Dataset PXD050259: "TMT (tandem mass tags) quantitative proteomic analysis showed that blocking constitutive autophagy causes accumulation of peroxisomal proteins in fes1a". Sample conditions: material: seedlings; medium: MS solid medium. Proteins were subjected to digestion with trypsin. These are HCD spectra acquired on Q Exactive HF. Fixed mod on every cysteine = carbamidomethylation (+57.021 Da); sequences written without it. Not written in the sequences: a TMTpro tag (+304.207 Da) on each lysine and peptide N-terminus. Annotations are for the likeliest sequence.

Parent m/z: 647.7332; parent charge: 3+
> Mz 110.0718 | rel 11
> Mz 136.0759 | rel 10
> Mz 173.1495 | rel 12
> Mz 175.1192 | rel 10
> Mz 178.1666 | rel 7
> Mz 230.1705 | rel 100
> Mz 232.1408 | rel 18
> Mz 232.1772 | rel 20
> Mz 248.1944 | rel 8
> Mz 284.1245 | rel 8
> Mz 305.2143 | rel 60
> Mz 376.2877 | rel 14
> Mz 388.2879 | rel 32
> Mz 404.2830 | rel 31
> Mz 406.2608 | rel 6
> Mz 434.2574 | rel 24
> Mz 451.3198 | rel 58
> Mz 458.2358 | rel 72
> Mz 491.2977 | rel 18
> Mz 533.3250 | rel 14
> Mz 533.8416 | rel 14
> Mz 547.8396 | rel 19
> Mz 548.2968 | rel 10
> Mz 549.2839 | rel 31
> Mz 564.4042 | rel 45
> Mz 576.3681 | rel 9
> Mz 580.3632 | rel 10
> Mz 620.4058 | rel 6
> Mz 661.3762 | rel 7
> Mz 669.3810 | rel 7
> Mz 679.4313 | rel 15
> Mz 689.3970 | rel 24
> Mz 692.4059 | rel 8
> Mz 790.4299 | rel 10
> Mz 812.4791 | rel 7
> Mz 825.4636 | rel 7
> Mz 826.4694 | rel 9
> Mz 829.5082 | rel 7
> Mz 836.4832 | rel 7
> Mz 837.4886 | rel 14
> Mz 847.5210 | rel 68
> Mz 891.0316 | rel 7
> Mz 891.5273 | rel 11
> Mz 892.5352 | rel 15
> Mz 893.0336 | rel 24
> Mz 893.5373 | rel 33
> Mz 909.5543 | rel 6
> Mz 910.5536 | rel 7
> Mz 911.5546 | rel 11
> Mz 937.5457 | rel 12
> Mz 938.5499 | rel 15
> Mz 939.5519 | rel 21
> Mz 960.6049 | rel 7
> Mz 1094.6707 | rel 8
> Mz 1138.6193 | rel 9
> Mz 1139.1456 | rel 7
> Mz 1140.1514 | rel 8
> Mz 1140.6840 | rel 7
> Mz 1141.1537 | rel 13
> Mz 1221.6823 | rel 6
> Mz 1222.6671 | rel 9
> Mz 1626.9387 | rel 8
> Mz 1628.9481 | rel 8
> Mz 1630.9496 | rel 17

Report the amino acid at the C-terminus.
Lysine [K].

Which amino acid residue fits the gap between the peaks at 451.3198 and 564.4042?
A gap of 113.0844 fits leucine or isoleucine (L/I), residue mass 113.0841.

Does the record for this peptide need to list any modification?
None to report.

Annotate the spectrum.
451.32	y1
564.40	y2
679.43	y3
847.52	y5
960.60	y6
434.26	b1
549.28	b2
491.30	b3++
1094.67	b4
547.84	b4++
689.40	b7++
829.51	y5-H2O
406.26	a1
284.12	PAD internal
305.21	intact tag

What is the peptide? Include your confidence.
EDKLPADLK, probability 99%

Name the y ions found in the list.
y1, y2, y3, y5 and y6.